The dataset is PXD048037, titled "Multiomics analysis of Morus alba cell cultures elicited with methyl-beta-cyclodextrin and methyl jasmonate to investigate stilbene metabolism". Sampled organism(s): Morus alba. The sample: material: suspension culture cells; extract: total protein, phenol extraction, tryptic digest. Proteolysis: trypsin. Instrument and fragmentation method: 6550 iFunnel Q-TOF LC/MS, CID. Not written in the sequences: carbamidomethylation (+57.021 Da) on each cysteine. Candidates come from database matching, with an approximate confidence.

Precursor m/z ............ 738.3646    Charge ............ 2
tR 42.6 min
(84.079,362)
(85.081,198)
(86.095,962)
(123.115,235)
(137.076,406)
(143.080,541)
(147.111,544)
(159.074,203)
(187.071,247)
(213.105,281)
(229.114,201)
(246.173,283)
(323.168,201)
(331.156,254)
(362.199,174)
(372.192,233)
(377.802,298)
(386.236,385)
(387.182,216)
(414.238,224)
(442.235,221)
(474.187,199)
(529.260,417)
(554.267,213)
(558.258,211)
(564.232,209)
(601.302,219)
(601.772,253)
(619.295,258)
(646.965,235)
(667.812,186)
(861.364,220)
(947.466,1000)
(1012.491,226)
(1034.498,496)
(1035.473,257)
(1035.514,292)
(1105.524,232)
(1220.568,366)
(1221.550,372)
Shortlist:
#1 AAIDASGSVDEVDVK (prob. 0.90)
Mods: none | Molecular formula: C61H102N16O26 | Theoretical neutral mass: 1474.7151 Da | Mass error: -0.3 ppm | Matched intensity: 44% | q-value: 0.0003 | Measured neutral mass: 1474.715 Da
Peak annotations:
(84.079,362) <unknown>
(85.081,198) <unknown>
(86.095,962) <imm(L/I)>
(123.115,235) <unknown>
(137.076,406) <unknown>
(143.080,541) <b2>
(147.111,544) <y1>
(159.074,203) <int. AS>
(187.071,247) <int. DA>
(213.105,281) <unknown>
(229.114,201) <unknown>
(246.173,283) <unknown>
(323.168,201) <unknown>
(331.156,254) <unknown>
(362.199,174) <unknown>
(372.192,233) <unknown>
(377.802,298) <unknown>
(386.236,385) <unknown>
(387.182,216) <unknown>
(414.238,224) <unknown>
(442.235,221) <b5>
(474.187,199) <unknown>
(529.260,417) <b6>
(554.267,213) <unknown>
(558.258,211) <unknown>
(564.232,209) <unknown>
(601.302,219) <unknown>
(601.772,253) <y12-H2O++>
(619.295,258) <unknown>
(646.965,235) <unknown>
(667.812,186) <unknown>
(861.364,220) <unknown>
(947.466,1000) <y9>
(1012.491,226) <unknown>
(1034.498,496) <y10>
(1035.473,257) <unknown>
(1035.514,292) <unknown>
(1105.524,232) <y11>
(1220.568,366) <y12>
(1221.550,372) <unknown>